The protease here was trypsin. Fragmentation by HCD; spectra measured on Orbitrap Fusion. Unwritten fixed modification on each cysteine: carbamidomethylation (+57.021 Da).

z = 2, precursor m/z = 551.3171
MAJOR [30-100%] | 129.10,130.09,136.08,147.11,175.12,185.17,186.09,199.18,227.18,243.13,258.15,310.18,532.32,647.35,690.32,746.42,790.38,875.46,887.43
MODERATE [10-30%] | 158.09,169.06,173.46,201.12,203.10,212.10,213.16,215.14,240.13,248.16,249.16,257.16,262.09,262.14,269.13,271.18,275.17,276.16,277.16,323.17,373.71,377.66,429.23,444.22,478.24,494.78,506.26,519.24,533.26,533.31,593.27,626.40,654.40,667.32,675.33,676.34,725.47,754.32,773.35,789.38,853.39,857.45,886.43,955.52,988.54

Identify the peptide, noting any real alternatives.
ILEVDTQKR (0.99)

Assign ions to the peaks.
175.12 = y_1+, 532.32 = y_4+, 647.35 = y_5+, 746.42 = y_6+, 373.71 = y_6++, 875.46 = y_7+, 988.54 = y_8+, 494.78 = y_8++, 227.18 = b_2+, 158.09 = y_1-NH3+, 857.45 = y_7-H2O+, 429.23 = y_7-H2O++, 199.18 = a_2+

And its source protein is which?
FAD-dependent protein C-terminal domain-containing protein (HMPREF0397_1580, D5REE5), residues 240 to 248.

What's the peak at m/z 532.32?
m/z 532.32: y_4+, the last 4 residues (TQKR), charge 1+.